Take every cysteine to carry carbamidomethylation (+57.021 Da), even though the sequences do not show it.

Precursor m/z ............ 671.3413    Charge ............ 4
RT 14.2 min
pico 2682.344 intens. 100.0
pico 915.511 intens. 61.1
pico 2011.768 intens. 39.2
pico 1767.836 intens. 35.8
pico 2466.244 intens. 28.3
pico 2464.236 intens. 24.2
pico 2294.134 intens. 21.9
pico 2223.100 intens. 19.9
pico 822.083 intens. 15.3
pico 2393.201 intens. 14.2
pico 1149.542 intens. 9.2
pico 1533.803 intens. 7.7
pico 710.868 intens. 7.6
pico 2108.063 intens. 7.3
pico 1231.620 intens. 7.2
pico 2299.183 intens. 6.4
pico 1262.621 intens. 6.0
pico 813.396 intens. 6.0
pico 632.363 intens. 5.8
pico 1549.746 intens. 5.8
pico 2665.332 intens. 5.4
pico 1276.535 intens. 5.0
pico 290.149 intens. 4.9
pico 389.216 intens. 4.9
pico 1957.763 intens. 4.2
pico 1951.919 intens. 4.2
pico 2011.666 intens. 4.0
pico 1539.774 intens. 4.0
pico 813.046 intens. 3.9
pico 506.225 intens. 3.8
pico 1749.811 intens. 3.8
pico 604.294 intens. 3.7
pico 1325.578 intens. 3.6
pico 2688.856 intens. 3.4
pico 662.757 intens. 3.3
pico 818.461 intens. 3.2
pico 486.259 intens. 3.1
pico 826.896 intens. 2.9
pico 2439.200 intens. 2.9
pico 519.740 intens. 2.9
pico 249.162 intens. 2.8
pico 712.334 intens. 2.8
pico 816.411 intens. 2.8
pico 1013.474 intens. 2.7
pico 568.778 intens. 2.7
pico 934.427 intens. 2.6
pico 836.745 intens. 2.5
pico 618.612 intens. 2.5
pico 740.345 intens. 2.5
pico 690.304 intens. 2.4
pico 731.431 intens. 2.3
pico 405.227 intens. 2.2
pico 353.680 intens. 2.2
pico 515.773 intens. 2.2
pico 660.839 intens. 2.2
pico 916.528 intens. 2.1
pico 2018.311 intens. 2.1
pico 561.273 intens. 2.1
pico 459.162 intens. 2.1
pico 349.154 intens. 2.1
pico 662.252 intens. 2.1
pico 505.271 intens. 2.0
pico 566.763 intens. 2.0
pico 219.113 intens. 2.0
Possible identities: {"AFAVADHQTAHIYINDPSVKEEVK": "firm, 99%"}
Modified residues: none
Molecular formula: C120H184N32O38
Theoretical neutral mass: 2681.3449 Da
Share of listed intensity explained: 67%
Cleavages seen: 13 of 23
Protein's organism: Akkermansia muciniphila
Precursor neutral mass: 2681.336 Da
Order not shown by the fragments: A1-F2, Q8-H11, Y13-N15, K20-K24
Peaks accounted for:
b2	219.113
b3	290.149
b4	389.216
y4-H2O	486.259
int. YIND	506.225
y9²⁺	515.773
b11-NH3²⁺	566.763
y5	632.363
y12²⁺	710.868
b7	712.334
y6	731.431
y7	818.461
y22³⁺	822.083
y8	915.511
b11	1149.542
b12	1262.621
y13	1533.803
b16-H2O	1749.811
b16	1767.836
b18	1951.919
y18	2108.063
y19	2223.100
y20	2294.134
y21	2393.201
y22	2464.236
p	2682.344

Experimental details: Sampled organism(s): Akkermansia muciniphila ATCC BAA-835. Sample details: strain: ATCC BAA-835; treatment: monoculture; medium: BHI base medium; material: cell pellet; time: 24 h. Protease used: trypsin. MS used: timsTOF Pro.